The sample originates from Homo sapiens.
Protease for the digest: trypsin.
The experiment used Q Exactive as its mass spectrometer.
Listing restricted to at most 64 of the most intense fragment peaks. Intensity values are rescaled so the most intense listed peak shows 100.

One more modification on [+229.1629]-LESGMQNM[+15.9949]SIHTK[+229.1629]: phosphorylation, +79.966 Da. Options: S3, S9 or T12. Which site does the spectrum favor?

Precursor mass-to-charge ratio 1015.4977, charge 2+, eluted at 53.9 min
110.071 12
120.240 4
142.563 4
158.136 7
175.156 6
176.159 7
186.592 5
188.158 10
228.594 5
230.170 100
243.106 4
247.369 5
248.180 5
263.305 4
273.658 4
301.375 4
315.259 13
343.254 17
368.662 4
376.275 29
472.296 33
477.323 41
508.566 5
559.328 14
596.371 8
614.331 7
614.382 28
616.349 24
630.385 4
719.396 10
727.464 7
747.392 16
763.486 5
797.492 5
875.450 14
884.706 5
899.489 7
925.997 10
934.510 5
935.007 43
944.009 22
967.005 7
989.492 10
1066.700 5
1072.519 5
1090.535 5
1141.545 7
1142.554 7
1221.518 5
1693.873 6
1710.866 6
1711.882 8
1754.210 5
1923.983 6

site: S9 | peptide: [+229.1629]-LESGMQNM[+15.9949]S[+79.9663]IHTK[+229.1629]. Supporting ion data: y2+ at 477.323, y3+ at 614.382 and y4+ at 727.464. Fit: S9, not T12. When tested against b4+ at 616.349, b5+ at 747.392 and b6+ at 875.450, the placement at S9 holds and the placement at S3 does not.

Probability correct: 99%
Peak annotations:
mz,ion
376.28,y1+
477.32,y2+
614.38,y3+
727.46,y4+
343.25,b1+
472.30,b2+
559.33,b3+
616.35,b4+
747.39,b5+
875.45,b6+
989.49,b7+
596.37,y3-H2O+
315.26,a1+
719.40,a5+
243.11,internal QN
110.07,immonium H
230.17,tag ion